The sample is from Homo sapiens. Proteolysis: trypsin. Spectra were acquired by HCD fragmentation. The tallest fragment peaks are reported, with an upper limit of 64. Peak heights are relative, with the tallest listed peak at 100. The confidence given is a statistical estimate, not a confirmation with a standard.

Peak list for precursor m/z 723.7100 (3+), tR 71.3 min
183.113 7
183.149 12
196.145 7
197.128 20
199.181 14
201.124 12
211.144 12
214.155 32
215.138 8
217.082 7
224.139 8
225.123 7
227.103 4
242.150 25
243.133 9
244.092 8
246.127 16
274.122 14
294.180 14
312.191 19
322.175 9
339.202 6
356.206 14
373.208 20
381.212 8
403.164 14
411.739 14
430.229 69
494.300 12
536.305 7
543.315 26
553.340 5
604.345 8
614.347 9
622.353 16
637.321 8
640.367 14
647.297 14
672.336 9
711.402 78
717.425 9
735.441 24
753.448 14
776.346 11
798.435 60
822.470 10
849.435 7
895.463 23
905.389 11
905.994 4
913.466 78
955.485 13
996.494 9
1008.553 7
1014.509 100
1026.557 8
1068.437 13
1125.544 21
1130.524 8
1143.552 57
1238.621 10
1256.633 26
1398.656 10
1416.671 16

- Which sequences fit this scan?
  QLPLTSIC[Carbamidomethyl]LETDSPALGPEK
Certainty: almost certain, 99%

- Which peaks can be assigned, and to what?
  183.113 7 int. SI-H2O
183.149 12 int. LP-CO
196.145 7 ?
197.128 20 int. LT-H2O
199.181 14 ?
201.124 12 int. SI
211.144 12 int. LP
214.155 32 a2+
215.138 8 int. LT
217.082 7 int. TD
224.139 8 b2-H2O+
225.123 7 b2-NH3+
227.103 4 int. PE
242.150 25 b2+
243.133 9 int. LE
244.092 8 ?
246.127 16 int. IC[Carbamidomethyl]-CO
274.122 14 int. IC[Carbamidomethyl]
294.180 14 int. PLT-H2O
312.191 19 int. PLT
322.175 9 b3-NH3+
339.202 6 b3+
356.206 14 y7++
373.208 20 y3+
381.212 8 ?
403.164 14 int. C[Carbamidomethyl]LE
411.739 14 ?
430.229 69 y4+
494.300 12 ?
536.305 7 b5-NH3+
543.315 26 y5+
553.340 5 b5+
604.345 8 ?
614.347 9 y6+
622.353 16 b6-H2O+
637.321 8 ?
640.367 14 b6+
647.297 14 ?
672.336 9 int. PLTSIC[Carbamidomethyl]
711.402 78 y7+
717.425 9 ?
735.441 24 b7-H2O+
753.448 14 b7+
776.346 11 ?
798.435 60 y8+
822.470 10 ?
849.435 7 ?
895.463 23 b8-H2O+
905.389 11 ?
905.994 4 ?
913.466 78 b8+
955.485 13 y18-H2O++
996.494 9 y10-H2O+
1008.553 7 b9-H2O+
1014.509 100 y10+
1026.557 8 b9+
1068.437 13 ?
1125.544 21 y11-H2O+
1130.524 8 ?
1143.552 57 y11+
1238.621 10 ?
1256.633 26 ?
1398.656 10 y13-H2O+
1416.671 16 y13+

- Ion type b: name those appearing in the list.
  b2, b3, b5, b6, b7, b8 and b9.

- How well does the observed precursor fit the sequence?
  The error is +2.2 ppm relative to the theoretical m/z of 723.7084.

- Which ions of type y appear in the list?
  y3, y4, y5, y6, y7, y8, y10, y11 and y13.

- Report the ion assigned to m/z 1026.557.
  m/z 1026.557 is b9+: the first 9 residues (QLPLTSICL), charge 1+.